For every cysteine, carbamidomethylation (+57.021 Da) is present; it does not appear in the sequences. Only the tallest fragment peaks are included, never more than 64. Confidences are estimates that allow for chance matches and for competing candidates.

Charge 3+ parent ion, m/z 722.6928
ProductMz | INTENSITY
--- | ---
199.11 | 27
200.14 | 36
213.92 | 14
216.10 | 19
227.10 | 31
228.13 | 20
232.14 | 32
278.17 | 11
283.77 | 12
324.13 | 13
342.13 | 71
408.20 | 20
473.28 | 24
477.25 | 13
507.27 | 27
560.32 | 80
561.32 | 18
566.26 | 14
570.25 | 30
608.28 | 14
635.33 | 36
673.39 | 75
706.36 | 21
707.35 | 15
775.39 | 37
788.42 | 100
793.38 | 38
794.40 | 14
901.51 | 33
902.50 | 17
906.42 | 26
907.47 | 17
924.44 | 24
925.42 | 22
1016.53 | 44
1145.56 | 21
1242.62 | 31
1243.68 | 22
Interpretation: NIAAHQASMPEDLDLSQIGR
Assignment confidence: high
Modifications: none; Precursor mass error: +1.4 ppm; Matched intensity: 76%; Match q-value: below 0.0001; From protein: Protein translocase subunit SecA 1 (secA1, Q97PD6); Location: 798-817; Protein's organism: Streptococcus pneumoniae; Residues whose order the peaks leave open: N1-I2, A3-H5, Q17-I18, G19-R20
Peak annotations:
ion	m/z
y(2)+ +GR	232.14
y(4)+ +QI	473.28
y(5)+ +S	560.32
y(6)+ +L	673.39
y(7)+ +D	788.42
y(8)+ +L	901.51
y(9)+ +D	1016.53
y(10)+ +E	1145.56
y(11)+ +P	1242.62
b(2)+ +NI	228.13
b(5)+ +AAH	507.27
b(6)+ +Q	635.33
b(7)+ +A	706.36
b(8)+ +S	793.38
b(9)+ +M	924.44
b(8)-H2O+	775.39
b(9)-H2O+	906.42
a(2)+	200.14
internal-SQ	216.10
internal-PE	227.10
internal-PED	342.13
internal-AAHQ	408.20

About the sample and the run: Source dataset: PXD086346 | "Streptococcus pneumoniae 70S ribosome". The biological source of the sample is Streptococcus pneumoniae TIGR4. Sample conditions: strain: TIGR4; material: purified 70S ribosome; extract: in-gel trypsin digest, three gel slices. Digested with trypsin. The data come from Q Exactive HF.